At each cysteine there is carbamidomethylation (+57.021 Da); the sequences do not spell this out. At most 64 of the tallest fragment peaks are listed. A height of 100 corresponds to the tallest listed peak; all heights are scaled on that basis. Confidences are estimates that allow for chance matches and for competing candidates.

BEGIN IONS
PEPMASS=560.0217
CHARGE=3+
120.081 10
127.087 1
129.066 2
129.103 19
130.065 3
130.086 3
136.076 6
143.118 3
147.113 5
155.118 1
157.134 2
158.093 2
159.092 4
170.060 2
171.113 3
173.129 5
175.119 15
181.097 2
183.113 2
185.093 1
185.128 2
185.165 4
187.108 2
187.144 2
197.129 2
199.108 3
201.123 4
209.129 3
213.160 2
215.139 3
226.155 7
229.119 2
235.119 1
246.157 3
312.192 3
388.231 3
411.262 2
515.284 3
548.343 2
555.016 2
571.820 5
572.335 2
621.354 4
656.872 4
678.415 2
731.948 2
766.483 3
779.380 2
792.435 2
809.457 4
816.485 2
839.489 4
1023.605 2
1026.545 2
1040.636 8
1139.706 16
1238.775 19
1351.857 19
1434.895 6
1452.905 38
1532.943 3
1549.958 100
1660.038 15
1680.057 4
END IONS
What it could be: {"KPTLVVALGGNALLRR": "90%"}
Modifications: none | Mass error: +1.1 ppm | Cleavages seen: 7 of 15 | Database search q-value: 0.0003 | From protein: Carbamate kinase (arcC, A0AB37VJH9) | Location: 4-19 | Measured neutral mass: 1677.043 Da
Fragment ions: y15+ = 1549.958; y14+ = 1452.905; y12+ = 1238.775; y13+ = 1351.857; y11+ = 1139.706; y1+ = 175.119; y10+ = 1040.636; b2+ = 226.155; y14-H2O+ = 1434.895; internal LV-CO = 185.165; y8-NH3+ = 839.489; internal VA = 171.113; y15-NH3+ = 1532.943; internal PTL = 312.192; b2-NH3+ = 209.129; internal TL = 215.139; internal PT = 199.108; y15-H2O++ = 766.483; internal VA-CO = 143.118; internal PTLV = 411.262; internal TL-H2O = 197.129; y1-NH3+ = 158.093; internal AL-CO = 157.134; y10-NH3+ = 1023.605; internal LV = 213.160; internal TL-CO = 187.144; internal AL = 185.128; internal PT-H2O = 181.097

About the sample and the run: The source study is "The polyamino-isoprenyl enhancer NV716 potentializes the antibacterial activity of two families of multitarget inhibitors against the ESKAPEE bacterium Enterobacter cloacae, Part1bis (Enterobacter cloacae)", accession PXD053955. Sample: Enterobacter cloacae. Proteins were cut into peptides with trypsin. Instrument: Q Exactive Plus. Charge deconvolution was applied to those fragments whose charge was readable.